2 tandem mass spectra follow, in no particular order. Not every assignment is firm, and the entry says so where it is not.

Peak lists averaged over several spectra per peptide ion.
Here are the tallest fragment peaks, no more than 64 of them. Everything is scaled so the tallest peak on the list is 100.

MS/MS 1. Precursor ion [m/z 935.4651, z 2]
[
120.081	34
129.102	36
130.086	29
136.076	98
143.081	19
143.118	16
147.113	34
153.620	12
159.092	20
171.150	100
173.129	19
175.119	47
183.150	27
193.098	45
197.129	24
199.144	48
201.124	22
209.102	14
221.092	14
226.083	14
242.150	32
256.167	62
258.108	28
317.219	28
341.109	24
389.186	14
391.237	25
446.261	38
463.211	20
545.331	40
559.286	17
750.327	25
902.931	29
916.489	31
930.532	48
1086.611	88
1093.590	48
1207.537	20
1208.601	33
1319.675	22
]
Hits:
1. VVGYS(fo)QDYSNAIVEAVK | 99%
What each peak is:
- 129.102: y_1-18
- 130.086: y_1-17
- 136.076: imm(Y)
- 147.113: y_1
- 171.150: a_2
- 193.098: int GY-28
- 199.144: b_2
- 221.092: int GY
- 256.167: b_3
- 317.219: y_3
- 446.261: y_4
- 545.331: y_5
- 930.532: y_9
- 1093.590: y_10

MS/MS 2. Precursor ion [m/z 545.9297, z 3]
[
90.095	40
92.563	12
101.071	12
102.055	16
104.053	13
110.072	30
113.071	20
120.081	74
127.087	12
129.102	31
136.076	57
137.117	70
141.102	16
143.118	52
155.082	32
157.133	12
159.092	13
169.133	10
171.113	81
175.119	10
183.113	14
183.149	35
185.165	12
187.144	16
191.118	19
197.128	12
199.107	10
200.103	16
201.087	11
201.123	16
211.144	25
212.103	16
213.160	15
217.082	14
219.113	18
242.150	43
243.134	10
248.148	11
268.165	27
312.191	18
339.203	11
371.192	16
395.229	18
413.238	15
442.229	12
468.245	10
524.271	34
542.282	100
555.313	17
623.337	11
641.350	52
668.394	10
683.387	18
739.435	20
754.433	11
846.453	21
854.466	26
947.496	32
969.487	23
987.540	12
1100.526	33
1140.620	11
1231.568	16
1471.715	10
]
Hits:
1. AVAFM(ox)MDDALLAGER(+10) | 75%
2. AVAFMM(ox)DDALLAGER(+10) | 25%
The site of the modification is ambiguous.
What each peak is (first sequence):
- 102.055: imm(E)
- 104.053: imm(M)
- 120.081: imm(F)
- 143.118: a_2
- 171.113: b_2
- 242.150: b_3
- 371.192: y_3
- 413.238: int DALL
- 442.229: y_4
- 555.313: y_5
- 668.394: y_6
- 739.435: y_7
- 854.466: y_8
- 969.487: y_9
- 1100.526: y_10

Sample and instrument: Sample origin: Escherichia coli. The experiment used HCD for fragmentation.